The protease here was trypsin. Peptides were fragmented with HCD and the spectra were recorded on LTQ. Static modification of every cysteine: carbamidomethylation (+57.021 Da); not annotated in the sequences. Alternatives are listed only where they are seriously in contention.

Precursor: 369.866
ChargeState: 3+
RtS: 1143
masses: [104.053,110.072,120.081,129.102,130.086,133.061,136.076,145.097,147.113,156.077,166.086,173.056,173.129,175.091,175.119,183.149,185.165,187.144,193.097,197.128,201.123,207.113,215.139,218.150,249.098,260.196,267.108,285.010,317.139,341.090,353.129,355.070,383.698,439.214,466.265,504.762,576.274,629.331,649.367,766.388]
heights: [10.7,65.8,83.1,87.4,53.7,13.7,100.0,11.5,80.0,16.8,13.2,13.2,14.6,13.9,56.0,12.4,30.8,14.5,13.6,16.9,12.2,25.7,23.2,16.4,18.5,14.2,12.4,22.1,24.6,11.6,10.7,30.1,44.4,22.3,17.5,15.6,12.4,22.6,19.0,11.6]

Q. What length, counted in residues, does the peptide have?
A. Residues: 9.

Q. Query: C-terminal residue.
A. K, lysine.

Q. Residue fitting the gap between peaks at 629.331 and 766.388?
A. Between the peaks lies a gap of 137.057, matching histidine (H), for which the residue mass is 137.059.

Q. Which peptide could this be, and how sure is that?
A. VLEHYTFAK
Conf.: 0.99

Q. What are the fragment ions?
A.
ion	m/z
imm(H)	110.07
imm(F)	120.08
y1-H2O+	129.10
y1-NH3+	130.09
imm(Y)	136.08
y1+	147.11
a2+	185.17
y2-NH3+	201.12
y2+	218.15
EH-H2O internal	249.10
EH internal	267.11
y6++	383.70
y7-H2O++	439.21
y4+	466.27
y8++	504.76
y5+	629.33
y6+	766.39